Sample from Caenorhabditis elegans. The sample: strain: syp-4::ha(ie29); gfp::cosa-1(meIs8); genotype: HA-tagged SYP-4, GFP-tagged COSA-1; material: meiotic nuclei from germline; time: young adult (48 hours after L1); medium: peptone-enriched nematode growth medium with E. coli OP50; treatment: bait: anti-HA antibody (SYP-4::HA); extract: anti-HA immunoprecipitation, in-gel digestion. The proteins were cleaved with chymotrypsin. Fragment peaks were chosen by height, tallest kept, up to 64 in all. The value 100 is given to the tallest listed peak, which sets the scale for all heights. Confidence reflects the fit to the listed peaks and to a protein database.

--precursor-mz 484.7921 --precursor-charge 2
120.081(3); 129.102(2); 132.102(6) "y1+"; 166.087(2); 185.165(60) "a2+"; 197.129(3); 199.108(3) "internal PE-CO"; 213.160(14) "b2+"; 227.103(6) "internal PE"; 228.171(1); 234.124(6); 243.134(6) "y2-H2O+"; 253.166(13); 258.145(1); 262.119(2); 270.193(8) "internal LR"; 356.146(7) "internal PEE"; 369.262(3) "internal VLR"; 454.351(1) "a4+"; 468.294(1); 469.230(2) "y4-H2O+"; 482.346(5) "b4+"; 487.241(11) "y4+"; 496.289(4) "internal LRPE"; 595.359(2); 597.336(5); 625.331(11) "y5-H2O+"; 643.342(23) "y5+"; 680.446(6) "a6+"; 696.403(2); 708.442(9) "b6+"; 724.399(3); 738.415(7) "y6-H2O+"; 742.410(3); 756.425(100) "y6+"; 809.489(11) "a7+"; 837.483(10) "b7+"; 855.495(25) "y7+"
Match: LVLRPEEL
Confidence: 99%
Modified residues: none; Chemical formula: C44H77N11O13; Precursor error: -0.6 ppm; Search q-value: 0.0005; Species: Caenorhabditis elegans; Precursor neutral mass: 967.570 Da